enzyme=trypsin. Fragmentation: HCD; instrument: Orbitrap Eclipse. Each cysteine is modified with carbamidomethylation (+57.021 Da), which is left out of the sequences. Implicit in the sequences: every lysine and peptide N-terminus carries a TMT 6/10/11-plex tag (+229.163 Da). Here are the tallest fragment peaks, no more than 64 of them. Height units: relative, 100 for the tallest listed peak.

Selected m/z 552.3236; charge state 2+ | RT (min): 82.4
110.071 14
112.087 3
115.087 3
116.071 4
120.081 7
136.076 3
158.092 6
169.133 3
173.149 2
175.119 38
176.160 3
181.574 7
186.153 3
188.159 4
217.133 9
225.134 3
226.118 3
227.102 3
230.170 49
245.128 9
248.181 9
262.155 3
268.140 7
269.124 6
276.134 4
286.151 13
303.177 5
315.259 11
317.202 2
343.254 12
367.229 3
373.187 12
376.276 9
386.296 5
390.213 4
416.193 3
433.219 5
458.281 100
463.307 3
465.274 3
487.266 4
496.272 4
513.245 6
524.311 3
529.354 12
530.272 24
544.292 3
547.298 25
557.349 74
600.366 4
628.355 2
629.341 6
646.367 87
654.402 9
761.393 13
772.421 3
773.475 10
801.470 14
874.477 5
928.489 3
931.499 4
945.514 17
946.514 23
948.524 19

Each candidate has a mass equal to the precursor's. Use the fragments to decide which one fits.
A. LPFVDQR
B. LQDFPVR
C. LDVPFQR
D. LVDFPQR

Pick C, LDVPFQR. The number of matched b and y ions is 5 for A, 3 for B, 10 for C and 7 for D.

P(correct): 99%
Peak annotations:
112.087,imm R-NH3
120.081,imm F
158.092,y(1)-NH3
175.119,y(1)
217.133,internal PF-CO
230.170,cleaved tag
245.128,internal PF
276.134,internal FQ
286.151,y(2)-NH3
303.177,y(2)
315.259,a(1)
343.254,b(1)
373.187,internal PFQ
433.219,y(3)-NH3
458.281,b(2)
529.354,a(3)
530.272,y(4)-NH3
547.298,y(4)
557.349,b(3)
629.341,y(5)-NH3
646.367,y(5)
654.402,b(4)
761.393,y(6)
773.475,a(5)
801.470,b(5)